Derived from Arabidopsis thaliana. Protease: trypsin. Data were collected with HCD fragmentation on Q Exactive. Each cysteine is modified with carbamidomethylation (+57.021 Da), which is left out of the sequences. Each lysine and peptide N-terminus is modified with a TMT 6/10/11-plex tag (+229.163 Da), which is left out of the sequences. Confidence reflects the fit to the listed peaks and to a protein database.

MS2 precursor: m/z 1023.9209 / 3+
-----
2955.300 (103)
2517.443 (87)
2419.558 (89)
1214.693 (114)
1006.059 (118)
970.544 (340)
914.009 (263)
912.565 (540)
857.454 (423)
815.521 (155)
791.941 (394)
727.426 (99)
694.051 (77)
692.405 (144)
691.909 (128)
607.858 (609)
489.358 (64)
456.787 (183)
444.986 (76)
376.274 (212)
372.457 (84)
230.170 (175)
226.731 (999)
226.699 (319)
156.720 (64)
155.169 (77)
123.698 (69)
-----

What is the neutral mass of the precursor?
The calculation (m/z − 1.00728) × 3 returns 3068.741 Da.

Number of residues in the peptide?
Number of residues: 22.

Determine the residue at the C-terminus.
Lysine, written K.

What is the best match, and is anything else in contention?
VENIGKDPAAEMLLAFPPTQIK
Est. probability: 99%

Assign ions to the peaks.
230.17 intact tag | 376.27 y1 | 456.79 y6 2+ | 489.36 y2 | 607.86 b7 2+ | 691.91 b9 2+ | 692.41 b9 2+ isotope | 727.43 b10 2+ | 791.94 b11 2+ | 815.52 y5 | 857.45 b12 2+ | 912.57 y6 | 914.01 b13 2+ | 970.54 b14 2+ | 1006.06 b15 2+ | 1214.69 b7

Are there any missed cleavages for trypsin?
1 in total, after K6.